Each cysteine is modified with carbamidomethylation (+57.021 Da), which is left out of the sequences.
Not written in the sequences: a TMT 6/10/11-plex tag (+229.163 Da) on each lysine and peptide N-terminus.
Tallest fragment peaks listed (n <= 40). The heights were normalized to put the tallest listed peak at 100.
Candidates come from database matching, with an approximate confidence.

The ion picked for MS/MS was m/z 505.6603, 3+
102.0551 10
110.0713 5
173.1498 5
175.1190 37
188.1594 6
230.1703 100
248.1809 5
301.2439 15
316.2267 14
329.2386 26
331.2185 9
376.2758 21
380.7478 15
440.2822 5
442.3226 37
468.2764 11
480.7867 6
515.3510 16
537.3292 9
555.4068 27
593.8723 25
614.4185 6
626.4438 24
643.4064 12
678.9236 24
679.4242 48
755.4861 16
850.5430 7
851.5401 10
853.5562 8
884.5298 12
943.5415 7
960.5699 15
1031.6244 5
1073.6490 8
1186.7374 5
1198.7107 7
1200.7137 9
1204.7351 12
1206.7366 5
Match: VLIAEEVKR (confidence 99%)
Chemical formula: C63[13C]8H125N15[15N]2O18; Calculated mass: 1513.9598 Da; Mass error: -0.5 ppm; Share of listed intensity explained: 67%; Cleavages seen: 7 of 8; Protein match: Titin (Ttn, A2ASS6); Protein positions: 34791-34799; Taxon: Mus musculus; Order taken from the database: V7-K8
Annotation: {"y1": 175.1190, "y3^2": 316.2267, "y4^2": 380.7478, "y6": 960.5699, "y6^2": 480.7867, "y7": 1073.6490, "y7^2": 537.3292, "y8": 1186.7374, "y8^2": 593.8723, "b1": 329.2386, "b2": 442.3226, "b3": 555.4068, "b4": 626.4438, "b5": 755.4861, "b6": 884.5298, "y2-NH3": 515.3510, "y3-NH3": 614.4185, "y6-NH3": 943.5415, "a1": 301.2439, "Imm-E": 102.0551, "tag ion": 230.1703}

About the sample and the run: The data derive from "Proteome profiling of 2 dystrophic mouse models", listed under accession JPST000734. The sample comes from Mus musculus. Sample details: strain: C57BL/6 background; material: tibialis anterior muscle; health: mixed: healthy and Duchenne muscular dystrophy models; time: 80 weeks of age; multiplexed genotypes: wild type, mdx, mdx52 (3 mice each). Protease: trypsin. The instrument was Q Exactive, and the fragmentation method was HCD.